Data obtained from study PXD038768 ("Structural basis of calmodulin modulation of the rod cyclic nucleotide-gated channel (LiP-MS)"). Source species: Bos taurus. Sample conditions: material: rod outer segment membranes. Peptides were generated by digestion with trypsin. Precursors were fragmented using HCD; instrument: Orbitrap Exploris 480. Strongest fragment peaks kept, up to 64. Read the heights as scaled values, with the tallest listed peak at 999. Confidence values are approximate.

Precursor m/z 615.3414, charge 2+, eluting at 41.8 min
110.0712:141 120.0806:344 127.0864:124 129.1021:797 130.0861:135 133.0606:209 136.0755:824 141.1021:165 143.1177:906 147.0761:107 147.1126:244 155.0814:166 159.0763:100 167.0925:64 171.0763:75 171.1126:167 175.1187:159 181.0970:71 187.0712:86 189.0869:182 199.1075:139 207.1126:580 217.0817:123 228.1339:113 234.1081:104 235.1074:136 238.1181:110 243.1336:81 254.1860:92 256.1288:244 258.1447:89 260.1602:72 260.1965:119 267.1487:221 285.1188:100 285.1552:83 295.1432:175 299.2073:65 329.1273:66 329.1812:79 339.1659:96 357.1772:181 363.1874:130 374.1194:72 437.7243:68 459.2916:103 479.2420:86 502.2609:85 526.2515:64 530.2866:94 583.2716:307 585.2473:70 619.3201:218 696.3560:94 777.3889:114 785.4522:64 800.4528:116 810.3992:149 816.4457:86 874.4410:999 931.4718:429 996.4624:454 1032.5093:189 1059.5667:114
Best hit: (cam)-LKDEEVAQLK (0.90)
Elemental formula: C53H92N14O19 | Calculated mass: 1228.6663 Da | Share of listed intensity explained: 28% | Bonds covered: 6 of 9 | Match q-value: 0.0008
Ion assignments:
110.0712 141 ?
120.0806 344 ?
127.0864 124 ?
129.1021 797 y1-H2O+
130.0861 135 y1-NH3+
133.0606 209 ?
136.0755 824 ?
141.1021 165 ?
143.1177 906 a1+
147.0761 107 ?
147.1126 244 y1+
155.0814 166 ?
159.0763 100 ?
167.0925 64 ?
171.0763 75 ?
171.1126 167 b1+
175.1187 159 ?
181.0970 71 ?
187.0712 86 ?
189.0869 182 ?
199.1075 139 ?
207.1126 580 ?
217.0817 123 ?
228.1339 113 ?
234.1081 104 ?
235.1074 136 ?
238.1181 110 ?
243.1336 81 ?
254.1860 92 ?
256.1288 244 ?
258.1447 89 ?
260.1602 72 ?
260.1965 119 y2+
267.1487 221 ?
285.1188 100 ?
285.1552 83 ?
295.1432 175 ?
299.2073 65 b2+
329.1273 66 ?
329.1812 79 ?
339.1659 96 ?
357.1772 181 ?
363.1874 130 ?
374.1194 72 internal DEE
437.7243 68 ?
459.2916 103 y4+
479.2420 86 ?
502.2609 85 ?
526.2515 64 b4-NH3+
530.2866 94 y9++
583.2716 307 ?
585.2473 70 ?
619.3201 218 ?
696.3560 94 ?
777.3889 114 ?
785.4522 64 ?
800.4528 116 ?
810.3992 149 ?
816.4457 86 y7+
874.4410 999 ?
931.4718 429 y8+
996.4624 454 ?
1032.5093 189 ?
1059.5667 114 y9+